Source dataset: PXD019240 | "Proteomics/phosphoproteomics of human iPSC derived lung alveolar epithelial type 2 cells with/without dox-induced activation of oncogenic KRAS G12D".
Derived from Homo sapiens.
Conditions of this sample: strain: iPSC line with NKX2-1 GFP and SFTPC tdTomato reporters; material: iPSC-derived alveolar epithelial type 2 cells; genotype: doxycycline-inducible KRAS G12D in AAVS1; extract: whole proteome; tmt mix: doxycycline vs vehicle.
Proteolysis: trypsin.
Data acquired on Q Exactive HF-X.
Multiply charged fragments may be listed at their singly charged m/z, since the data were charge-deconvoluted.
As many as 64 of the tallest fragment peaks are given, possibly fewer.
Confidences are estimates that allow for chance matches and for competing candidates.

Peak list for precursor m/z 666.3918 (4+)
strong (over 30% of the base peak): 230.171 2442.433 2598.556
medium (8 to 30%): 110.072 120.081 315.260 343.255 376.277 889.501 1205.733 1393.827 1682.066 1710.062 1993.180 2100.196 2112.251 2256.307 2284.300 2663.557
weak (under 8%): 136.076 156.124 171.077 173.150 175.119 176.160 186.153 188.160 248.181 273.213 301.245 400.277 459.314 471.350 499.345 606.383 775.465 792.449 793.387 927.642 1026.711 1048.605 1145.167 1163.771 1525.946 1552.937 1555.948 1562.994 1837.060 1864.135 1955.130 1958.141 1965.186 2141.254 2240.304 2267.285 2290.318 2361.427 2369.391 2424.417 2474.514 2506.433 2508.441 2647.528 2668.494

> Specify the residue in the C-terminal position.
Lysine (K).

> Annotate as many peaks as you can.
{"cleaved tag": 230.171, "b7": 1205.733, "Imm-F": 120.081, "a9": 1682.066, "y1": 376.277, "b12": 1993.180, "b9": 1710.062, "y6-64": 889.501, "y14-64": 2256.307, "y8-64": 1393.827, "b1": 343.255, "a1": 315.260, "y3-64": 606.383, "y2-64": 459.314, "a12": 1965.186, "b8": 1562.994, "b3": 499.345, "b2": 400.277, "y5-64": 792.449, "b11": 1864.135, "a3": 471.350}

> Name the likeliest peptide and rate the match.
- [TMT6plex]-IGVFSK[TMT6plex]DK[TMT6plex]FPGEFM[Oxidation]K[TMT6plex] (confidence 99%)

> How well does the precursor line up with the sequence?
Compared with the calculated m/z (666.3917), the error amounts to +0.2 ppm.